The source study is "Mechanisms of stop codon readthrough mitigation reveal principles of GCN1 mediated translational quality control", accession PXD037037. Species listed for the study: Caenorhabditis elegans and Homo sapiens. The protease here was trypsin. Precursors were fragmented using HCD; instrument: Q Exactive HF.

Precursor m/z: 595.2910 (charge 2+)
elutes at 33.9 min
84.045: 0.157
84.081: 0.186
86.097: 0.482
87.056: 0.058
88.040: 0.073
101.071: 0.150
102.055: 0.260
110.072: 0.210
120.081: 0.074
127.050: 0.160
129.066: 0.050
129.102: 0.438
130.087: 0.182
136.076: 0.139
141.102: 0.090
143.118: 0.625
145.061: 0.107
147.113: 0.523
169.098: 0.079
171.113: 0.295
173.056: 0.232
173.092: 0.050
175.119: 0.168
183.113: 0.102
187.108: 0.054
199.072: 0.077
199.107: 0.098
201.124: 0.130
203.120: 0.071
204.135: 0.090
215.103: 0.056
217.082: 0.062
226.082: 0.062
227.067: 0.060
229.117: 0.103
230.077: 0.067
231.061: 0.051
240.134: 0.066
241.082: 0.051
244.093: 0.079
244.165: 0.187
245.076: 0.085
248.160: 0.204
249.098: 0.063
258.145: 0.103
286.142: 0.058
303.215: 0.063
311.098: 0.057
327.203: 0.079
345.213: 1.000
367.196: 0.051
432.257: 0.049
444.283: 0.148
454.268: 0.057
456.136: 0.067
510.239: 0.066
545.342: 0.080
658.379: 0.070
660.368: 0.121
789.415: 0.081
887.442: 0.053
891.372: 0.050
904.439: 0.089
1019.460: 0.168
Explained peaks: {"84.045": "immonium E-H2O", "84.081": "immonium K-NH3", "86.097": "immonium L/I", "88.040": "immonium D", "102.055": "immonium E", "129.102": "y1-H2O", "130.087": "y1-NH3", "143.118": "a2", "147.113": "y1", "171.113": "b2", "258.145": "a3", "286.142": "b3", "303.215": "y2", "432.257": "y3", "510.239": "y8^2", "545.342": "y4", "660.368": "y5", "789.415": "y6", "904.439": "y7", "1019.460": "y8"}
Ranked matches:
1. GLDDEDIERK [confident]
PTMs: none
Molecular formula: C48H80N14O21
Calculated mass: 1188.5622 Da
Precursor mass error: +4.4 ppm
Matched intensity: 45%
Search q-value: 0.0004
From protein: SRRM2 protein homolog rsr-2 (rsr-2, Q9U213)
Organism: Caenorhabditis elegans
Residues the ladder does not order: G1-L2